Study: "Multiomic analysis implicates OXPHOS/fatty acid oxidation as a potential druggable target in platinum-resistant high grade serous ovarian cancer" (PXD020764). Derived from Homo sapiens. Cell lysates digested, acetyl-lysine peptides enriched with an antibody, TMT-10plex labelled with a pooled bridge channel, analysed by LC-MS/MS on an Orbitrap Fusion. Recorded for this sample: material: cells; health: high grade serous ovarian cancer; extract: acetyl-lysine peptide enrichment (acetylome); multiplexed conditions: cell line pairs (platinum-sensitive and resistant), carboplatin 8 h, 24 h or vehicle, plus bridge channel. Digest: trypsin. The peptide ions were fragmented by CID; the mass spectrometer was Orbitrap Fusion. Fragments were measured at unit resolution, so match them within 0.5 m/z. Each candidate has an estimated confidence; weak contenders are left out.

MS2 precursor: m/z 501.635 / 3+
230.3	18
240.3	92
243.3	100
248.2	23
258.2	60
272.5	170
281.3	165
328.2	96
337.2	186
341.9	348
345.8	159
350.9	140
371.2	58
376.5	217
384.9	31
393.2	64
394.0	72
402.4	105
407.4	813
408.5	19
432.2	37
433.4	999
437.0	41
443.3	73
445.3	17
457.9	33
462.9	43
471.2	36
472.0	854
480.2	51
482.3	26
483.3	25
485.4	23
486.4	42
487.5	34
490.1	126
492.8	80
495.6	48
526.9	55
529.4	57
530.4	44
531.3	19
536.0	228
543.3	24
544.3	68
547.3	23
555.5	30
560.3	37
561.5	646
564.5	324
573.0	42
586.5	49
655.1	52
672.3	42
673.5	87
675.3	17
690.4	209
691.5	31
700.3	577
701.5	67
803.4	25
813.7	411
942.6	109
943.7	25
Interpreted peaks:
281.3 y3^2
341.9 b5-18^2
345.8 y4^2
350.9 b5^2
376.5 y1
402.4 y5^2
407.4 b6^2
433.4 y2
443.3 b3
472.0 b7^2
536.0 b8^2
561.5 y3
564.5 b9^2
673.5 y4-17
690.4 y4
691.5 y4 iso1
700.3 b5
701.5 b5 iso1
803.4 y5
813.7 b6
942.6 b7
943.7 b7 iso1
Candidate: (+229.16)-AAASK(+42.01)LEQGK(+229.16)
Confidence: 0.99
Chemical formula: C60[13C]8H117N15[15N]2O20 | Explained intensity: 75% | Bonds covered: 6 of 9 | Protein match: General transcription factor IIF subunit 1 (GTF2F1, P35269) | Position in protein: 403-412 | Organism: Homo sapiens | Observed mass: 1501.883 Da | Stretches of unproven order: A1-A3, S4-K5